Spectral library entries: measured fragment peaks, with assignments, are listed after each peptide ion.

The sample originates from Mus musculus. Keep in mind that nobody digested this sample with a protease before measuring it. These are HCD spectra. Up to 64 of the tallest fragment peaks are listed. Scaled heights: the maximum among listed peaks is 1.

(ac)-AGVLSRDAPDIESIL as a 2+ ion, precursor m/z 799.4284
114.056, int 0.04 <b1+>
120.081, int 0.10
126.022, int 0.07
129.103, int 0.17
136.062, int 0.06
136.076, int 0.10
145.061, int 0.04
162.022, int 0.05
171.077, int 0.07 <b2+>
173.129, int 0.28 <internal LS-CO>
179.049, int 0.22
181.061, int 0.07
183.150, int 0.12
184.074, int 0.41
184.170, int 0.30
185.093, int 0.04 <internal PD-CO>
199.072, int 0.15 <internal ES-H2O>
201.124, int 0.26 <internal LS>
211.145, int 0.06
213.088, int 0.32 <internal PD>
215.176, int 0.08
217.083, int 0.05 <internal ES>
227.103, int 0.05
228.208, int 0.44
233.060, int 0.05
242.151, int 0.34 <a3+>
243.134, int 0.08 <internal IE>
245.187, int 0.21 <y2+>
270.146, int 0.54 <b3+>
298.177, int 0.08
308.092, int 0.27
312.156, int 0.19 <internal IES-H2O>
314.233, int 0.28
326.172, int 0.14 <internal PDI>
330.167, int 0.05 <internal IES>
348.071, int 0.05
351.254, int 0.04
358.260, int 0.06
373.217, int 0.17
383.230, int 0.12 <b4+>
455.215, int 0.17 <internal PDIE>
462.269, int 0.05
480.279, int 0.06
524.236, int 0.19
542.247, int 0.06 <internal PDIES>
586.562, int 0.09
586.813, int 0.10
626.364, int 0.06 <b6+>
741.391, int 0.18 <b7+>
744.064, int 0.07
744.399, int 0.09
744.733, int 0.06
755.369, int 0.08
784.433, int 0.10 <a8+>
812.428, int 1.00 <b8+>
884.412, int 0.06
953.435, int 0.09
997.498, int 0.06
1024.508, int 0.75 <b10+>
1066.519, int 0.13
1137.593, int 0.23 <b11+>
1266.636, int 0.16 <b12+>
1335.658, int 0.52 <b13-H2O+>
1353.669, int 0.14 <b13+>
Estimated confidence: almost certain

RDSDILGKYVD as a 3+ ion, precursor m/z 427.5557
102.092, int 0.03
114.055, int 0.03
116.035, int 0.03 <y1-H2O+>
120.081, int 0.04
123.117, int 0.07
129.102, int 0.19
130.050, int 0.14
132.012, int 0.02
134.045, int 0.13 <y1+>
136.076, int 0.10 <Imm-Y>
145.061, int 0.05
162.022, int 0.09
175.119, int 0.03
177.033, int 0.04
179.049, int 0.18
182.081, int 0.04
184.073, int 0.06
184.133, int 0.08
184.170, int 0.06
186.124, int 0.17
193.097, int 0.02
202.107, int 0.03
216.123, int 0.03
223.133, int 0.03
231.044, int 0.03
231.170, int 0.05
233.059, int 0.08
234.178, int 0.27
235.144, int 0.10
239.103, int 0.03
247.144, int 0.02
252.142, int 0.03
263.139, int 0.09
288.181, int 0.04
291.193, int 0.05
299.208, int 0.04 <internal LGK>
302.196, int 0.06
308.091, int 0.10
321.185, int 0.02
328.212, int 0.19
331.177, int 0.09 <a3+>
349.187, int 0.11 <internal GKY>
359.167, int 0.03 <b3+>
391.247, int 0.03
396.177, int 0.02 <y3+>
402.210, int 0.06
419.229, int 0.02
420.261, int 0.04
444.261, int 0.02
448.255, int 0.11 <internal GKYV>
457.168, int 0.04 <b4-NH3+>
462.271, int 0.07 <internal LGKY>
474.195, int 1.00 <b4+>
507.333, int 0.04
515.770, int 0.04 <b9-H2O++>
524.775, int 0.02 <b9++>
542.851, int 0.05
561.339, int 0.05
581.293, int 0.17 <y5+>
586.367, int 0.15
587.279, int 0.33 <b5+>
694.377, int 0.04 <y6+>
700.363, int 0.02 <b6+>
774.411, int 0.02
Estimated confidence: almost certain

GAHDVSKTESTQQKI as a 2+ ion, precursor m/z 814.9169
102.055, int 0.31 <Imm-E>
110.072, int 0.46 <Imm-H>
116.071, int 0.23
129.102, int 0.87
136.076, int 0.59
142.027, int 0.14
159.077, int 0.14
173.092, int 0.14
175.119, int 0.24
191.066, int 0.20
204.087, int 0.18
217.082, int 0.31 <internal ES>
217.107, int 0.19
239.095, int 0.14
239.150, int 0.16
240.134, int 0.25
245.077, int 0.16
248.114, int 0.30 <b3-H2O+>
253.093, int 0.24 <internal HD>
257.161, int 0.14 <internal QK>
260.197, int 0.58 <y2+>
266.125, int 0.50 <b3+>
299.062, int 0.15
355.070, int 0.34
362.865, int 0.14
363.200, int 0.14
371.229, int 0.14 <y3-NH3+>
375.151, int 0.27
381.152, int 0.78 <b4+>
388.256, int 0.15 <y3+>
390.210, int 0.28
452.226, int 0.16 <a5+>
459.748, int 0.17
480.220, int 0.62 <b5+>
520.286, int 0.14
543.612, int 0.16
543.794, int 0.37
551.289, int 0.26
567.253, int 0.15 <b6+>
569.210, int 0.19
570.210, int 0.28
621.291, int 0.16 <b12++>
630.302, int 0.14
685.319, int 0.26 <b13++>
695.350, int 0.16 <b7+>
704.394, int 0.16 <y6+>
737.368, int 0.30
740.856, int 0.16 <b14-NH3++>
749.368, int 0.63 <b14++>
750.887, int 0.44 <y13++>
758.374, int 0.32
765.879, int 1.00
797.401, int 0.29
805.909, int 0.40 <precursor-H2O++>
806.405, int 0.46 <precursor-NH3++>
857.922, int 0.19
858.423, int 0.23
934.481, int 0.22 <y8+>
952.952, int 0.16
1149.612, int 0.47 <y10+>
1241.577, int 0.26 <b12+>
1248.678, int 0.27 <y11+>
1363.708, int 0.23 <y12+>
1369.637, int 0.30 <b13+>
Estimated confidence: almost certain

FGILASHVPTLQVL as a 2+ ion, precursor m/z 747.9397
110.072, int 0.13 <Imm-H>
120.081, int 0.59 <Imm-F>
126.023, int 0.13
129.103, int 0.15
132.102, int 0.33 <y1+>
136.076, int 0.14
166.087, int 0.09
179.049, int 0.13
181.098, int 0.08 <internal PT-H2O>
183.113, int 0.12
183.150, int 0.09
184.074, int 0.34
184.170, int 0.24
199.108, int 0.10 <internal PT>
200.140, int 0.21 <internal QV-CO>
205.098, int 0.26 <b2+>
210.124, int 0.09
211.145, int 0.11
228.135, int 0.16 <internal QV>
231.171, int 0.69 <y2+>
234.178, int 0.17
242.151, int 0.34 <internal LQ>
273.160, int 0.12
294.182, int 0.08
296.136, int 0.08 <internal ASH>
308.092, int 0.12
318.182, int 0.55 <b3+>
324.167, int 0.10 <internal SHV>
336.229, int 0.09
341.219, int 0.29 <y3-H2O+>
359.230, int 0.09 <y3+>
389.219, int 0.08
395.205, int 0.19 <internal ASHV>
403.272, int 0.08 <a4+>
431.267, int 0.08 <b4+>
440.252, int 0.24 <internal PTLQ>
462.269, int 0.10
474.309, int 0.08
480.279, int 0.15
503.281, int 0.15 <b10-H2O++>
505.303, int 0.10
508.289, int 0.25
512.286, int 0.13 <b10++>
539.321, int 0.13 <internal PTLQV>
554.831, int 0.13
559.823, int 0.12 <b11-H2O++>
568.827, int 0.10 <b11++>
577.341, int 0.09
623.852, int 0.08 <b12-H2O++>
632.858, int 0.12 <b12++>
670.415, int 0.12 <y6+>
678.395, int 0.09
726.395, int 0.23 <b7+>
763.411, int 0.10
770.756, int 0.08
797.469, int 0.16 <a8+>
825.464, int 1.00 <b8+>
834.449, int 0.15
947.533, int 0.17
1005.554, int 0.17 <b10-H2O+>
1023.565, int 0.30 <b10+>
1118.641, int 0.09 <b11-H2O+>
1136.650, int 0.24 <b11+>
1264.709, int 0.30 <b12+>
Estimated confidence: almost certain